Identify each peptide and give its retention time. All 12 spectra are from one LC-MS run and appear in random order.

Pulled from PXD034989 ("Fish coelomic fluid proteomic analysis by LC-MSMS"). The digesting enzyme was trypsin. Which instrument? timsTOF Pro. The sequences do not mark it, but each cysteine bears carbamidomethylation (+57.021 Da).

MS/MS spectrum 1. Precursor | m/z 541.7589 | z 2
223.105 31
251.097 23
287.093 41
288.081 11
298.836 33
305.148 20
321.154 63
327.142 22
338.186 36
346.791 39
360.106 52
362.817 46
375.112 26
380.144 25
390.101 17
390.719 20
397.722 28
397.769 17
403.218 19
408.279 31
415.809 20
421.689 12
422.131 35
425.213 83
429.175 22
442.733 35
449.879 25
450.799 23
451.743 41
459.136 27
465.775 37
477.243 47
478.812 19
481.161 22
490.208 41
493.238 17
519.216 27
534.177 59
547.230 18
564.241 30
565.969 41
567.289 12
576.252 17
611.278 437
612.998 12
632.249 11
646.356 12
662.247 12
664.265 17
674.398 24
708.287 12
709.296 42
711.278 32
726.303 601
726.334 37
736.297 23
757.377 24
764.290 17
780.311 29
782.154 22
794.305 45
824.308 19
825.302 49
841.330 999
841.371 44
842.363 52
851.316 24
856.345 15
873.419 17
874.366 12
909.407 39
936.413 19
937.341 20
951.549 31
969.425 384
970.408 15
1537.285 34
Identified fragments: y3 +SYR at 425.21, y5 +GE at 611.28, y6 +D at 726.30, y7 +D at 841.33, y8 +K at 969.43, y2-NH3 at 321.15, y6-H2O at 708.29, y7-NH3 at 824.31, internal-DDG at 288.08, internal-ESY at 380.14
Top hit: LKDDGESYR, probability 99%
Recorded at 1.2 min

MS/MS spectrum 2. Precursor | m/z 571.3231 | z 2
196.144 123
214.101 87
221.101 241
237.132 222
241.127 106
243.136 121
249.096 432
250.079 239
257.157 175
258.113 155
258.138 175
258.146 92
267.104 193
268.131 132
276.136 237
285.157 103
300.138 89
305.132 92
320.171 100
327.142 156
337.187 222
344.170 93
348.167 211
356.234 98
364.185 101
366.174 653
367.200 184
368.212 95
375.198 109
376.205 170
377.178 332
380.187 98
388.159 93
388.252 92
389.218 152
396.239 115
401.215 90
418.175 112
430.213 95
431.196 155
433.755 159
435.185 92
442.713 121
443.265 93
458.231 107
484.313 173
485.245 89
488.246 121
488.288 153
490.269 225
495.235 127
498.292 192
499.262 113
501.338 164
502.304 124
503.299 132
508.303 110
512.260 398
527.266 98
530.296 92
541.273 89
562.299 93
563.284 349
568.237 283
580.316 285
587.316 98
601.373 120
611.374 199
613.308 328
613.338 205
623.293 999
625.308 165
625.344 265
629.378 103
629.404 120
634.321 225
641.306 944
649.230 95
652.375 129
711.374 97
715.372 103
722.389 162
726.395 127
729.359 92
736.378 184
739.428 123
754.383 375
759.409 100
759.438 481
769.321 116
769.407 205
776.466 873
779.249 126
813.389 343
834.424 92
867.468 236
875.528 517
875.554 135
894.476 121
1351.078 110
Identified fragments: y3 +LQK at 388.25, y4 +L at 501.34, y5 +Q at 629.40, y6 +F at 776.47, y7 +V at 875.53, b2 +EH at 267.10, b3 +V at 366.17, b5 +FQ at 641.31, b6 +L at 754.38, b7 +L at 867.47, y2-H2O at 257.16, y2-NH3 at 258.15, y4-NH3 at 484.31, y6-NH3 at 759.44, y8-NH3 2+ at 498.29, b2-H2O at 249.10, b3-H2O at 348.17, b4-H2O at 495.24, b5-H2O at 623.29, b6-H2O at 736.38, a5 at 613.31, internal-VFQ at 375.20, internal-FQL at 389.22, internal-HVFQ at 512.26
Top hit: EHVFQLLQK, probability 99%
Recorded at 39.4 min

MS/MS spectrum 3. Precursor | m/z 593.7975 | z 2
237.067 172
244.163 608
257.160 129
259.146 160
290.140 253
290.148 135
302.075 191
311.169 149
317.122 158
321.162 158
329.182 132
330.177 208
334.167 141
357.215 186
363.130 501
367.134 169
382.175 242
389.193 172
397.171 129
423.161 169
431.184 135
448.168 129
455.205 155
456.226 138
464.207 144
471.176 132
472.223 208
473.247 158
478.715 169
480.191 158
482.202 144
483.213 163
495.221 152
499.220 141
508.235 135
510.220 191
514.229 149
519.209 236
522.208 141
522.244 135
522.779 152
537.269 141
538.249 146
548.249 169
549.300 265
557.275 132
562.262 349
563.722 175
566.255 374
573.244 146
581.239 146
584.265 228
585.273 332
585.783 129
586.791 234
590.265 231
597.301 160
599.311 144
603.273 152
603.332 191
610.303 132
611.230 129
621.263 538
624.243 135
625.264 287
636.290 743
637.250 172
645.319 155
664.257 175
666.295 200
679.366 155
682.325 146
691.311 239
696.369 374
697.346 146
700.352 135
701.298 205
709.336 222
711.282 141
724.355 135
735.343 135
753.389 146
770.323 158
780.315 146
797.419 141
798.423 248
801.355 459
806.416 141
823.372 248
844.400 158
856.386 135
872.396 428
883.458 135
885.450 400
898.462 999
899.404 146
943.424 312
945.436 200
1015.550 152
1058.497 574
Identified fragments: y2 +PK at 244.16, y5 +YAA at 549.30, y6 +F at 696.37, y7 +T at 797.42, y8 +T at 898.46, y9 +C at 1058.50, b6 at 801.36, b7 +A at 872.40, b8 +A at 943.42, b8 2+ at 472.22, b5-NH3 at 621.26, a7 at 844.40, internal-CTT at 363.13, internal-FYA at 382.18
Top hit: KCTTFYAAPK, probability 99%
Recorded at 13.2 min

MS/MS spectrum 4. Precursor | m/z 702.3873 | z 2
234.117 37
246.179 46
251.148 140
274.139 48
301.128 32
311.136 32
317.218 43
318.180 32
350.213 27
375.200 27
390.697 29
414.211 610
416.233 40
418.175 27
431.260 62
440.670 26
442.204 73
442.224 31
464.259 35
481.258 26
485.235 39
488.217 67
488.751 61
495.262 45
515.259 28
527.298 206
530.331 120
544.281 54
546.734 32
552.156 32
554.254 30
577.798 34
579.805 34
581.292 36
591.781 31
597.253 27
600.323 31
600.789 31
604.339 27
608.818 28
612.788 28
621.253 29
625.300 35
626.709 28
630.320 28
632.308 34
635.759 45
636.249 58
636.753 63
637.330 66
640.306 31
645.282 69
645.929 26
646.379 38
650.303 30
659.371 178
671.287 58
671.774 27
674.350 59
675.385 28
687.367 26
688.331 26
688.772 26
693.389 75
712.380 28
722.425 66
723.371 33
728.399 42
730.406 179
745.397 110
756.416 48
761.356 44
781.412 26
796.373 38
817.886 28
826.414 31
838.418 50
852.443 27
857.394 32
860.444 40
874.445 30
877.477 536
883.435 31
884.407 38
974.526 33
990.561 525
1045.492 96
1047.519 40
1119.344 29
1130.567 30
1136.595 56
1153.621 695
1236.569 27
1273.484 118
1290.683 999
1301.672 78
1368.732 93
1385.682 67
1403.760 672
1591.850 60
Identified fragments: y2 +VK at 246.18, y3 +A at 317.22, y4 +N at 431.26, y5 +V at 530.33, y6 +E at 659.37, y7 +A at 730.41, y8 +F at 877.48, y9 +L at 990.56, y10 +Y at 1153.62, y11 +H at 1290.68, b2 +IH at 251.15, b3 +Y at 414.21, b4 +L at 527.30, b6 +FA at 745.40, b7 +E at 874.45, b9 2+ +VN at 544.28, b10 2+ +A at 579.81, y8-NH3 at 860.44, y10-NH3 at 1136.60, y11-NH3 2+ at 637.33, p-H2O 2+ at 693.39, p at 1403.76, internal-HY at 301.13, internal-YLFA at 495.26
Top hit: IHYLFAEVNAVK, probability 99%
Recorded at 55.1 min

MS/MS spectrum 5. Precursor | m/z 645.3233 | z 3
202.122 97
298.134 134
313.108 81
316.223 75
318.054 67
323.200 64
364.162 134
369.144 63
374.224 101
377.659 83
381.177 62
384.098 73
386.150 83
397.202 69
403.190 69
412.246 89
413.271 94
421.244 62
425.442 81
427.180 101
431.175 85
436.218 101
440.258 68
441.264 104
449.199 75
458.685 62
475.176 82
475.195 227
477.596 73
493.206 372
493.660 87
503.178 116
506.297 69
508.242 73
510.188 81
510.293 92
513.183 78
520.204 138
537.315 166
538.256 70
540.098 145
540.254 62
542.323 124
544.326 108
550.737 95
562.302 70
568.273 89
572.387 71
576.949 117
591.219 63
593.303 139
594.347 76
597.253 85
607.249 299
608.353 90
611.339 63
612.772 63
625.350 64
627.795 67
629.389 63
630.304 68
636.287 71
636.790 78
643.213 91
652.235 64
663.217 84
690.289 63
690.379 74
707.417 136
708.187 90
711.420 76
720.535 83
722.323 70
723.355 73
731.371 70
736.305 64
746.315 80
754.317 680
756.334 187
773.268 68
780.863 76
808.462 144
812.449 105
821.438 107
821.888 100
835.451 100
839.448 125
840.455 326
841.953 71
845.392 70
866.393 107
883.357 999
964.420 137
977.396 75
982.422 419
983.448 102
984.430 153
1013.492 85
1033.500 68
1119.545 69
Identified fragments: y3 +CGK at 364.16, y4 +E at 493.21, y5 +N at 607.25, y6 +F at 754.32, y6 2+ at 377.66, y7 +E at 883.36, y8 +V at 982.42, y10 2+ +EI at 612.77, b4 at 413.27, b5 +E at 542.32, b8 +PAE at 839.45, y4-H2O at 475.20, y6-H2O at 736.31, y6-NH3 2+ at 369.14, y8-H2O at 964.42, b8-H2O at 821.44, internal-EPAE at 427.18, internal-PAEIV at 510.29, internal-EFNE at 520.20
Top hit: VSIIEPAEIVEFNECGK, probability 99%
Likely interfering peptide: DNHLLGTFDLTGIPPAPR/3 at m/z 645.34, with y4 at 440.26, y5 at 537.32, b5 at 593.30, y7 at 707.42, y8 at 808.46
Recorded at 79.2 min

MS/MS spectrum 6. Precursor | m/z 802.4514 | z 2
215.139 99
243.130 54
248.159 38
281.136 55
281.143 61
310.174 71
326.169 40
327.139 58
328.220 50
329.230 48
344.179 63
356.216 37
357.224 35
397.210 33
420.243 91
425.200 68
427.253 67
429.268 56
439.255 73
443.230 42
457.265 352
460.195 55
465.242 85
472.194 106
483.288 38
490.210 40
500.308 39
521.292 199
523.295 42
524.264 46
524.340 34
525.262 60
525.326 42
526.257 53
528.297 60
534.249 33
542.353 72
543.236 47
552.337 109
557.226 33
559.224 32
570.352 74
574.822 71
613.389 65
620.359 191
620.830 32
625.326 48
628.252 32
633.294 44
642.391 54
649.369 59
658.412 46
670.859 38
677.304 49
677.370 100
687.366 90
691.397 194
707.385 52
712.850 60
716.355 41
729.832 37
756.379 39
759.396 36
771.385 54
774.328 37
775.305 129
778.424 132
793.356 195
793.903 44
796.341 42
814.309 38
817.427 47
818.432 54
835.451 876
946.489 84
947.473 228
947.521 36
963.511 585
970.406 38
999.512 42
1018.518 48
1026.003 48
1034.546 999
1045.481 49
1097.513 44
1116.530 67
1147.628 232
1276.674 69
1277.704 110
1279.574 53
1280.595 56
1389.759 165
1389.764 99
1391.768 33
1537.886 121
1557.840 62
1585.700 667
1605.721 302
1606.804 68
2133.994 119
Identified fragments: y2 +TK at 248.16, y4 +TA at 420.24, y5 +T at 521.29, y6 +V at 620.36, y7 +A at 691.40, y8 +S at 778.42, y9 +G at 835.45, y10 +Q at 963.51, y11 +A at 1034.55, y12 +L at 1147.63, y13 +E at 1276.67, y14 +L at 1389.76, b2 +TL at 215.14, b3 +L at 328.22, b4 +E at 457.27, b5 +L at 570.35, y9-NH3 at 818.43, y10-NH3 at 946.49, b4-H2O at 439.26, b5-H2O at 552.34, a4 at 429.27, a5 at 542.35, internal-LLE at 356.22, internal-LELA at 427.25
Top hit: TLLELAQGSAVTTATK, probability 99%
Recorded at 61.3 min

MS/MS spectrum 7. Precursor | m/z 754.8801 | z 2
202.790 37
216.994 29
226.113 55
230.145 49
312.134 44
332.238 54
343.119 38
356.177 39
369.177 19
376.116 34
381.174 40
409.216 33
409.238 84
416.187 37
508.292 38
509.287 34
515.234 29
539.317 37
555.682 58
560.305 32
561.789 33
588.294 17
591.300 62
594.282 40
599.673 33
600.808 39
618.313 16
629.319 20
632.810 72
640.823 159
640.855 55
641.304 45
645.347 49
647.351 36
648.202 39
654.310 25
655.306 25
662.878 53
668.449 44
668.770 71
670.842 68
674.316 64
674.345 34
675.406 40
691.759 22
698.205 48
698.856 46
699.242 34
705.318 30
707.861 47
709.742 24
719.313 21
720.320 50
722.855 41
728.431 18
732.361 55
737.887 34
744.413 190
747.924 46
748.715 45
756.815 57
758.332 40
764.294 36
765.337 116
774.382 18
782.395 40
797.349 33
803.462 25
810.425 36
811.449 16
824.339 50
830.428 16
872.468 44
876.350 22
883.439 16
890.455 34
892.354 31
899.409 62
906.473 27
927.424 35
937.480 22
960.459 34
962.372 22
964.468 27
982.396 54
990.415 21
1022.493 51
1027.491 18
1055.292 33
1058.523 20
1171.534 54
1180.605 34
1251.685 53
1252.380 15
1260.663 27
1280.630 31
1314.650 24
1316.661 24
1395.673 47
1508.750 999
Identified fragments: y3 +SFR at 409.22, y4 +V at 508.29, y5 +H at 645.35, y6 +V at 744.41, y7 +Q at 872.47, y9 2+ +SY at 561.79, y11 +TG at 1280.63, y11 2+ at 640.82, y12 +D at 1395.67, b7 at 765.34, b11 2+ at 594.28, b4-H2O at 369.18, p at 1508.75
Top hit: IDTGSYQVHVSFR, probability 99%
Recorded at 47.8 min

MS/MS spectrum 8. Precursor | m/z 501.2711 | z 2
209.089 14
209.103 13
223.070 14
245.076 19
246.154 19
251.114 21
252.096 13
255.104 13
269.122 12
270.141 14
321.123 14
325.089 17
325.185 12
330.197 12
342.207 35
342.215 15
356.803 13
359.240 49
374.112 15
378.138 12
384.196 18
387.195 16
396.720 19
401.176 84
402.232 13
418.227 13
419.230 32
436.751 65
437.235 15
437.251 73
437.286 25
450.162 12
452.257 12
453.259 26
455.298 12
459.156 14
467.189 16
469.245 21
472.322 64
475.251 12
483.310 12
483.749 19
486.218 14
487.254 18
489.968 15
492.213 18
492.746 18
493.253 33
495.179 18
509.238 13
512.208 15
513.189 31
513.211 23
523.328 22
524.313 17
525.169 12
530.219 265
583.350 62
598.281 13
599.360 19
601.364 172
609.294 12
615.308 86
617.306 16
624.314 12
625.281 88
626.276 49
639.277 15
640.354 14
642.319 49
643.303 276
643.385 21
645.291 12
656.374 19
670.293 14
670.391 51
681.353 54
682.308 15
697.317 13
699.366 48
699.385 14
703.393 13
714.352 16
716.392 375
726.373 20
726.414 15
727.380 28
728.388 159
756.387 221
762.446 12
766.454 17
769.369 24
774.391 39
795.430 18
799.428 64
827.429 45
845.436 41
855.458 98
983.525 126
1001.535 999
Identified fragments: y2 +AR at 246.15, y3 +L at 359.24, y4 +L at 472.32, y5 +E at 601.36, y6 +D at 716.39, y7 2+ +R at 436.75, b3 +ERD at 401.18, b4 +E at 530.22, b5 +L at 643.30, b6 +L at 756.39, b7 +A at 827.43, y3-NH3 at 342.22, y4-NH3 at 455.30, y5-H2O at 583.35, y6-NH3 at 699.37, y7-NH3 at 855.46, b2-NH3 at 269.12, b4-H2O at 512.21, b4-NH3 at 513.19, b5-NH3 at 626.28, a5 at 615.31, a6 at 728.39, a7 at 799.43, p at 1001.54
Top hit: ERDELLAR, probability 99%
Recorded at 11.6 min

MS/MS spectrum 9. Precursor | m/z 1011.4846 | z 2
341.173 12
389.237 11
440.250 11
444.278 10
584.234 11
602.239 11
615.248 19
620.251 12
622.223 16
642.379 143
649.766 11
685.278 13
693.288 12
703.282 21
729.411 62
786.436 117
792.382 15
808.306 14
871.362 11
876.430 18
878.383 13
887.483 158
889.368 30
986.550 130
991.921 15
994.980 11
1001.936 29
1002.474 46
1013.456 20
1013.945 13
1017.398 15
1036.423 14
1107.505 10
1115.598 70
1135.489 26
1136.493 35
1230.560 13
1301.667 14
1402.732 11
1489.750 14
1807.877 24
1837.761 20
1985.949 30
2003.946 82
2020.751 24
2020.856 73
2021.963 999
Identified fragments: y3 +LEK at 389.24, y6 +PGV at 642.38, y7 +S at 729.41, y8 +G at 786.44, y9 +T at 887.48, y10 +V at 986.55, y11 +E at 1115.60, y12 +W at 1301.67, y13 +T at 1402.73, y14 +S at 1489.75, y18 at 1807.88, b7 at 620.25, b10 +TWE at 1036.42, b11 +V at 1135.49, b7-H2O at 602.24, b8-H2O at 703.28, b9-H2O at 889.37, p-H2O 2+ at 1002.47, p at 2021.96, b11 isotope at 1136.49
Top hit: VDGSSSSTWEVTGSPGVLEK, probability 99%
Recorded at 57.9 min

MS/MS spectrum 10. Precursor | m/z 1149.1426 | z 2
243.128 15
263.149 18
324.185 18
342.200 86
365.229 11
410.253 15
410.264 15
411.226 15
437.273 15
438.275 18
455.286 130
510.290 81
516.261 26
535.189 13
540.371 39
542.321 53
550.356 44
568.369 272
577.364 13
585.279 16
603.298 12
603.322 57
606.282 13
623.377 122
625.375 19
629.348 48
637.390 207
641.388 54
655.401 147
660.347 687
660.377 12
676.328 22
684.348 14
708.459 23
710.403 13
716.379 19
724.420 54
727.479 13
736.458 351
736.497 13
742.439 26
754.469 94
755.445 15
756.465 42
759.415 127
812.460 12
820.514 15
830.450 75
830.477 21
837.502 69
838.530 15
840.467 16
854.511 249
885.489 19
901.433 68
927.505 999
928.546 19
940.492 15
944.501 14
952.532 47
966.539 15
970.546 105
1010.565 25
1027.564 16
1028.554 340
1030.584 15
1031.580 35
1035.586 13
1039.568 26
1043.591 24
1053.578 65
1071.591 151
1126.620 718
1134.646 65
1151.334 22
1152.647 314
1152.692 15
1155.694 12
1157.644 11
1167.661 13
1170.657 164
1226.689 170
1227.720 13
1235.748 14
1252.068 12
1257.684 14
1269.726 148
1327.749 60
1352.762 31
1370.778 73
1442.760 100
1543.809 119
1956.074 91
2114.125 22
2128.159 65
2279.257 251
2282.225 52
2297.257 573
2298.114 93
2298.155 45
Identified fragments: y5 at 603.32, y6 +G at 660.35, y7 +V at 759.42, y8 +A at 830.45, y9 +P at 927.51, y10 +T at 1028.55, y12 +VV at 1226.69, y13 +T at 1327.75, y14 +D at 1442.76, y15 +T at 1543.81, y19 at 1956.07, b3 +ELV at 342.20, b4 +L at 455.29, b5 +L at 568.37, b6 +S at 655.40, b7 +V at 754.47, b9 +TD at 970.55, b10 +T at 1071.59, b11 +V at 1170.66, b12 +V at 1269.73, b13 +T at 1370.78, b4-H2O at 437.27, b5-H2O at 550.36, b6-H2O at 637.39, b7-H2O at 736.46, b8-H2O at 837.50, b9-H2O at 952.53, b10-H2O at 1053.58, b11-H2O at 1152.65, b13-H2O at 1352.76, a5 at 540.37, a10 at 1043.59, p at 2297.26
Top hit: ELVLLSVTDTVVTPAVGPMISR, probability 99%
Recorded at 94.9 min

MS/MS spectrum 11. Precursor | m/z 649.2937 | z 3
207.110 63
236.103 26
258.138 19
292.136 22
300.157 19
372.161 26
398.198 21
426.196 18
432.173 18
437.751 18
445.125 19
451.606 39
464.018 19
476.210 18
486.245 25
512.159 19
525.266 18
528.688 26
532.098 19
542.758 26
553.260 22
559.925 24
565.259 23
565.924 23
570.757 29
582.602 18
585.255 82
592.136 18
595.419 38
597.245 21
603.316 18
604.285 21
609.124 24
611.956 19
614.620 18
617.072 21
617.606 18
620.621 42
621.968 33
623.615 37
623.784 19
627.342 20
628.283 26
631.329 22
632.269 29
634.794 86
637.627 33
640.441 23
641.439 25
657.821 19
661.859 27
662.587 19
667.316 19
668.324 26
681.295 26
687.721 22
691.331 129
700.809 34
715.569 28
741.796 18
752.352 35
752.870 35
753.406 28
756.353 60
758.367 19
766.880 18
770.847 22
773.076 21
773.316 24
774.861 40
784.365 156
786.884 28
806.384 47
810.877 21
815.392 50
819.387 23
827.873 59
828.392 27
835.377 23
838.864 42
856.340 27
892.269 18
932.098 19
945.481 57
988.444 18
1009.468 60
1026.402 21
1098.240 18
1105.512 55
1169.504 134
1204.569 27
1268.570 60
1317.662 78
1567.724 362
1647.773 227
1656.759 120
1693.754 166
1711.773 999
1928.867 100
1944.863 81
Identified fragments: y5 at 667.32, y8 +GER at 1009.47, y9 +C at 1169.50, y9 2+ at 585.26, y10 +V at 1268.57, y10 2+ at 634.79, y11 2+ +L at 691.33, y13 +GE at 1567.72, y13 2+ at 784.37, y14 2+ +S at 827.87, y15 +G at 1711.77, y6-NH3 at 806.38, y8-CH4SO at 945.48, y9-CH4SO at 1105.51, y9-CH4SO 2+ at 553.26, y10-CH4SO at 1204.57, y11-CH4SO at 1317.66, y15-CH4SO at 1647.77, y15-H2O at 1693.75, a2 at 207.11, internal-GEL at 300.16
Top hit: SFGSGELVCGERPM(ox)FEK, probability 99%
Recorded at 46.7 min

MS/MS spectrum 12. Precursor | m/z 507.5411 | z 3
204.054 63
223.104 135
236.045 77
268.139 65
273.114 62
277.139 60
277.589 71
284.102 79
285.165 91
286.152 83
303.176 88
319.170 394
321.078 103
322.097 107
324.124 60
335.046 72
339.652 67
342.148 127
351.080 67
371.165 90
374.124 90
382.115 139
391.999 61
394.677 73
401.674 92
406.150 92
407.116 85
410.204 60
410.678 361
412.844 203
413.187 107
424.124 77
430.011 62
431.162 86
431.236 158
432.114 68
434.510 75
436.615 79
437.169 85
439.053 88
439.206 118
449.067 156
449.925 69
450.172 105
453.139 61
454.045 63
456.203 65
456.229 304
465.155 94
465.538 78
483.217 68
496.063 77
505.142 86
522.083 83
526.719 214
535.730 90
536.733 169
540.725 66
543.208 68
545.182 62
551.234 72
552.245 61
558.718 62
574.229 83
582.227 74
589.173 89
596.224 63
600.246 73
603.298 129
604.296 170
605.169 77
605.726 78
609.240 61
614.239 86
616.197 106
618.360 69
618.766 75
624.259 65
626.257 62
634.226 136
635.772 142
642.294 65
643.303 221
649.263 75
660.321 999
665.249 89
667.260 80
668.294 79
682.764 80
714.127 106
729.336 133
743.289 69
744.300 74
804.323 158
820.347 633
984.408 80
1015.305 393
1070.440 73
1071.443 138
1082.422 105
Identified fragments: y3 +SGR at 319.17, y4 +H at 456.23, y5 +F at 603.30, y6 +G at 660.32, y7 +C at 820.35, y7 2+ at 410.68, y9 +SY at 1070.44, y9 2+ at 535.73, y10 2+ +M(ox) at 609.24, y11 2+ +M(ox) at 682.76, y4-NH3 at 439.21, y6-NH3 at 643.30, y7-H2O 2+ at 401.67, y9-H2O 2+ at 526.72, y10-H2O 2+ at 600.25
Top hit: GVM(ox)M(ox)SYCGFHSGR, probability 99%
Recorded at 17.6 min